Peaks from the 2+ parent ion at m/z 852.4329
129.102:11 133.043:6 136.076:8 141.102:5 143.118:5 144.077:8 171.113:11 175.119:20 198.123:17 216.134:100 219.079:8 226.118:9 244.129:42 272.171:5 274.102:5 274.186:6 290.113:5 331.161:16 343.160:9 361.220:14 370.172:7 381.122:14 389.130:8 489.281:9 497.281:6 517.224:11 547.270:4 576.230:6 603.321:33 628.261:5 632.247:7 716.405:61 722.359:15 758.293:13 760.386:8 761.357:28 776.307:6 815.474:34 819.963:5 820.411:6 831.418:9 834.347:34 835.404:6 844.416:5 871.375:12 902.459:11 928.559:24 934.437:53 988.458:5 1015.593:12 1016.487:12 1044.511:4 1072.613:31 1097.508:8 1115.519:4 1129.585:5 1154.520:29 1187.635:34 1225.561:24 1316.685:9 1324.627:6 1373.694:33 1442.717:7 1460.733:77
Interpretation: [Carbamidomethyl]-SVSGEDGSLVLNQSVR
Assignment confidence: uncertain
Ions assigned: y1 (175.12), a2 (216.13), b2-H2O (226.12), b2 (244.13), internal SGE (274.10), y2 (274.19), b3 (331.16), y3 (361.22), b4-H2O (370.17), internal SGED (389.13), y4 (489.28), b5 (517.22), y5 (603.32), b6 (632.25), y6 (716.41), y14-NH3(2+) (722.36), b8-H2O (758.29), b8 (776.31), y7 (815.47), b9-H2O (871.38), y8 (928.56), b10 (988.46), y9 (1015.59), y10 (1072.61), y11 (1187.64), y12 (1316.69), y13 (1373.69), y14-H2O (1442.72), y14 (1460.73)

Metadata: Conditions of this sample: organism: Synechococcus; treatment: cyanophage infection. Enzymatic digestion was performed using trypsin. The fragmentation method was HCD, and the measurements were made on Q Exactive.